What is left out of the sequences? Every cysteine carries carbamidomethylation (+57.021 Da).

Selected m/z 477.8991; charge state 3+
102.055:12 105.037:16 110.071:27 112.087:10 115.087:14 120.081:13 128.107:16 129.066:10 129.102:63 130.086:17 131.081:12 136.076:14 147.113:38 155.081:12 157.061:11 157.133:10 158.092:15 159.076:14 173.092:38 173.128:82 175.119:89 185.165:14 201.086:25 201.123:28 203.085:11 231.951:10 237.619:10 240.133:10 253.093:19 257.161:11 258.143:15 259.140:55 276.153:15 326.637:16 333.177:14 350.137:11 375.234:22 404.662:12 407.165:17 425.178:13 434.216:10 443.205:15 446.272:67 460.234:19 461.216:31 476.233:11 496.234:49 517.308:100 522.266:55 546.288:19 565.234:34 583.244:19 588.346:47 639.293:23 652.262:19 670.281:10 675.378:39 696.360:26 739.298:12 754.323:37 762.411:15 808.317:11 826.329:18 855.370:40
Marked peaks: 175.12 is y1, 375.23 is y3, 446.27 is y4, 517.31 is y5, 588.35 is y6, 675.38 is y7, 762.41 is y8, 253.09 is b2, 425.18 is b4, 583.24 is b6, 670.28 is b7, 158.09 is y1-17, 257.16 is y2-17, 407.17 is b4-18, 565.23 is b6-18, 652.26 is b7-18, 326.64 is b7-18^2+, 739.30 is b8-18, 826.33 is b9-18, 131.08 is internal AS-28, 155.08 is internal AT-18, 159.08 is internal AS, 173.09 is internal AT, 173.13 is internal TV-28, 201.12 is internal TV, 110.07 is Imm-H, 112.09 is Imm-R-17
Best match: HDATASSSSAAATVR - 0.99
Theoretical neutral mass: 1430.6750 Da
Precursor error: +0.3 ppm
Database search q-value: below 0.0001
Measured neutral mass: 1430.675 Da
Order not fixed by the main ion series: H1-D2, A3-T4, A5-S6, T13-V14

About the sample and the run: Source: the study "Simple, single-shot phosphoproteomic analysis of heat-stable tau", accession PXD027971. The study covers Macaca mulatta and Rattus norvegicus. The sample: material: dorsolateral prefrontal cortex; time: 15.5 years of age; age group: young; extract: heat-stable fraction, total lysate (unenriched). Cleaved with trypsin. The instrument was Q Exactive.